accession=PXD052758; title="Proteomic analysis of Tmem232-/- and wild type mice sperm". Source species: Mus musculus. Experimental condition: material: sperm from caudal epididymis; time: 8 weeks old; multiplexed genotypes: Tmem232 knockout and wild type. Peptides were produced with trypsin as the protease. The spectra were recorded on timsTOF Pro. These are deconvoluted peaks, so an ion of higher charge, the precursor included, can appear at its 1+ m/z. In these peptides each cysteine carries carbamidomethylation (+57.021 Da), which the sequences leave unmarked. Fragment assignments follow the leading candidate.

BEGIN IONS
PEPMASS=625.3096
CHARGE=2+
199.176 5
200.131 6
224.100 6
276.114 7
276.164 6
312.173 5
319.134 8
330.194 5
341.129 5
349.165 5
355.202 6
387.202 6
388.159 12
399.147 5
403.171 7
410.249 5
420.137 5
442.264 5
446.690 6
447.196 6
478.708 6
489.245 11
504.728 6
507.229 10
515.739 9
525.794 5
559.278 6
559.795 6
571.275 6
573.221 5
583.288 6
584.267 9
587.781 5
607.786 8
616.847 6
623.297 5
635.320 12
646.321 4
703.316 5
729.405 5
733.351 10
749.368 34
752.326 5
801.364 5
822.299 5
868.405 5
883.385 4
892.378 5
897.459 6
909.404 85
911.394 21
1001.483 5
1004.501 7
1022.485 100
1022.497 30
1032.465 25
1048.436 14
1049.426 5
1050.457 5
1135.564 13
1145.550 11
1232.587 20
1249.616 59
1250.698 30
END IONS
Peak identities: y2+ = 276.164, y4+ = 507.229, y5+ = 635.320, y6+ = 749.368, y7+ = 909.404, y8+ = 1022.485, y9+ = 1135.564, y7-NH3+ = 892.378, y7-NH3++ = 446.690, y9-H2O++ = 559.278, internal ILC = 387.202, internal CNK = 403.171, y7-NH3++ 13C = 447.196
Assignment: NILCNKCATR, 99%
PTMs: only the fixed ones | Calculated mass: 1248.6067 Da | Error: -1.7 ppm | Matched intensity: 39% | Protein: Four and a half LIM domains 4 (Fhl4, Q8CDC8) | Taxon: Mus musculus | Order not fixed by the main ion series: C7-A8, T9-R10